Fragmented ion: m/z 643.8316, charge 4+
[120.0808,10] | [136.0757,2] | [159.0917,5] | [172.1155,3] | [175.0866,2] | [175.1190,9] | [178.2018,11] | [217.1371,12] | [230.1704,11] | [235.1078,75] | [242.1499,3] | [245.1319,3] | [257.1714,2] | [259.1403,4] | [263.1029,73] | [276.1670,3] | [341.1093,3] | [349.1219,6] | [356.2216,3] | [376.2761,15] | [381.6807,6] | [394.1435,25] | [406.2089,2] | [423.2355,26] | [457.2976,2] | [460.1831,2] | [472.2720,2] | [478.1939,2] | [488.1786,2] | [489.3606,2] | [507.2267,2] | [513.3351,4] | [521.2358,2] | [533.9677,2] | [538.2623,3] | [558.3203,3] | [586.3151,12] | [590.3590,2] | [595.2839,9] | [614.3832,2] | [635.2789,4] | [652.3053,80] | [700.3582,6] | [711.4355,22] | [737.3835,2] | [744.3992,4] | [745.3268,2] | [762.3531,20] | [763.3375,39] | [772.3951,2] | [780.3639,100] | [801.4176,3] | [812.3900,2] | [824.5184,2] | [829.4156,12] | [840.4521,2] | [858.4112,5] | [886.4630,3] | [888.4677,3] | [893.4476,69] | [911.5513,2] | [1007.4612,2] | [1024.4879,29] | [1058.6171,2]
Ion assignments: y(1) (376.2761) | y(2) (513.3351) | y(2) 2+ (257.1714) | y(3) (614.3832) | y(4) (711.4355) | y(4) 2+ (356.2216) | y(5) (824.5184) | y(6) (911.5513) | y(7) (1058.6171) | b(3) (472.2720) | b(4) (586.3151) | b(5) (772.3951) | b(6) (829.4156) | b(6)-NH3 (812.3900) | a(4) (558.3203) | a(5) (744.3992) | a(6) (801.4176) | Imm-F (120.0808) | Imm-W (159.0917) | whole tag (230.1704)
Peptide call: [TMT6plex]-GQGNWGPPGGEM[Oxidation]TFSIPTHK[TMT6plex] [probable, 90%]
Molecular formula: C109[13C]8H176N28[15N]2O33S
Calculated mass: 2571.2946 Da
Mass error: +1.1 ppm
Explained intensity: 15%
Cleavages seen: 11 of 19
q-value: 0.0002
Taxon: Mus musculus
Neutral mass: 2571.297 Da
Residues the ladder does not order: G1-G3, P7-T13

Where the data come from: Species: Mus musculus. Conditions of this sample: run type: fraction series; material: liver; genotype: Hlcs floxed; time: 24 h fasted; tmt mix: eGFP-injected control and iCre-injected Hlcs liver knockout; fraction: 6. The proteins had been digested by trypsin. Instrument used: Orbitrap Fusion Lumos. Fragmentation used: HCD.